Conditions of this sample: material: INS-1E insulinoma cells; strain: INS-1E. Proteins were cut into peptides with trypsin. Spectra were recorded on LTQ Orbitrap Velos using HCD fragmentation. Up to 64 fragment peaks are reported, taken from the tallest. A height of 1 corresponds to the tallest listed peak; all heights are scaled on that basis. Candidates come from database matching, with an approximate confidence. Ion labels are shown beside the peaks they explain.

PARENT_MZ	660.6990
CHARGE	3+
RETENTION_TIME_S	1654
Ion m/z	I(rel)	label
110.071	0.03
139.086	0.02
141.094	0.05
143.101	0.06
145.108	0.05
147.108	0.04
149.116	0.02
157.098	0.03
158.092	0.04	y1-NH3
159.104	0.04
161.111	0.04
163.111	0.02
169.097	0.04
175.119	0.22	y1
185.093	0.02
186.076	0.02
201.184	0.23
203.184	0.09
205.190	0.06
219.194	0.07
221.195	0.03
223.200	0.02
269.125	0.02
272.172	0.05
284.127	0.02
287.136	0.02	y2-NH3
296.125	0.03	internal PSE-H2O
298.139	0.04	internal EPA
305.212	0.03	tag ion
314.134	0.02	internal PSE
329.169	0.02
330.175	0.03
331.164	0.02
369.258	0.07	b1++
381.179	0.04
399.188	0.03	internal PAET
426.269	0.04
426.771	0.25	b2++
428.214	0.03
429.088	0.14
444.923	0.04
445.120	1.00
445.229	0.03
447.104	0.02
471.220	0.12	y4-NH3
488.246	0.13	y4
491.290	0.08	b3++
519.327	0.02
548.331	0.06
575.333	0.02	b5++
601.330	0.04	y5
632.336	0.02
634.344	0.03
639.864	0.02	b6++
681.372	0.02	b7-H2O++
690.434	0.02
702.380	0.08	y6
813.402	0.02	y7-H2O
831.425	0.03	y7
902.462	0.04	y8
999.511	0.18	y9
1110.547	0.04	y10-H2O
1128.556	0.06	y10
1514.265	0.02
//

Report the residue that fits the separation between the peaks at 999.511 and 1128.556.
Measured gap 129.045 versus residue mass 129.043: a match to glutamate (E).

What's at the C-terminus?
Arginine, written R.

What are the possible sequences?
(itraq8)-K(itraq8)DEPAETLPSER (confidence 0.99)